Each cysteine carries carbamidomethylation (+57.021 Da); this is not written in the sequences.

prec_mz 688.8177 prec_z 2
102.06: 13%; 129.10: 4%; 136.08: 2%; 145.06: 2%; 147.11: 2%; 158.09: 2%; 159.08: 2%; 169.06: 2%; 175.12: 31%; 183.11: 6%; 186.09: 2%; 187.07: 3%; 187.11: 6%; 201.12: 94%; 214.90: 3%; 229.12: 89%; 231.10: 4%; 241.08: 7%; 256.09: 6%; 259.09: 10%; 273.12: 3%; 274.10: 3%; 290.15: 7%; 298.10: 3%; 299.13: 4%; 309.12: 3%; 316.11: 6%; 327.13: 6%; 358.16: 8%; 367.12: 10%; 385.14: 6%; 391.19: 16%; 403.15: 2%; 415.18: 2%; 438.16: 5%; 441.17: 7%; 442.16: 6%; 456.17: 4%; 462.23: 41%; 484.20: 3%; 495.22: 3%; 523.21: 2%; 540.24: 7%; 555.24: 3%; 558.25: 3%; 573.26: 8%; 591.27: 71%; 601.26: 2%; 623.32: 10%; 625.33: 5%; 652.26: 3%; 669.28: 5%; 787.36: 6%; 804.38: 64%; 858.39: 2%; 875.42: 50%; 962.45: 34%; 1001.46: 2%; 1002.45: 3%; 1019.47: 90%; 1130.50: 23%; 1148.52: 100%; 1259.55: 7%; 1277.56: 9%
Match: VEEGSANVEATDR
Estimated probability: 99%
Elemental formula: C54H89N17O25; Calculated monoisotopic mass: 1375.6216 Da; Explained intensity: 88%; Bond coverage: 11 of 12; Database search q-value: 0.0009; Neutral mass: 1375.621 Da
Peak assignments: 1148.52 -> y11 | 201.12 -> a2 | 1019.47 -> y10 | 229.12 -> b2 | 591.27 -> y5 | 804.38 -> y7 | 875.42 -> y8 | 462.23 -> y4 | 962.45 -> y9 | 175.12 -> y1 | 1130.50 -> y11-H2O | 391.19 -> y3 | 102.06 -> imm(E) | 259.09 -> int EE | 1277.56 -> y12 | 358.16 -> b3 | 241.08 -> int EE-H2O | 1259.55 -> y12-H2O | 290.15 -> y2 | 787.36 -> y7-NH3 | 256.09 -> int EGS-H2O | 316.11 -> int EEG | 669.28 -> b7-H2O | 231.10 -> int EE-CO | 273.12 -> y2-NH3 | 298.10 -> int EEG-H2O | 187.07 -> int EG | 555.24 -> b6-H2O | 1002.45 -> y10-NH3 | 274.10 -> int EGS | 484.20 -> b5-H2O | 159.08 -> int SA | 186.09 -> int AN | 1001.46 -> y10-H2O | 169.06 -> int EG-H2O | 858.39 -> y8-NH3 | 415.18 -> b4 | 158.09 -> y1-NH3 | 145.06 -> int GS | 403.15 -> int EEGS

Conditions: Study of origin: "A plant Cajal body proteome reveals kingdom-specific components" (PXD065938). Taxon: Nicotiana benthamiana. Cleaved with trypsin. The software merged each recognised isotope cluster into one peak at charge 1.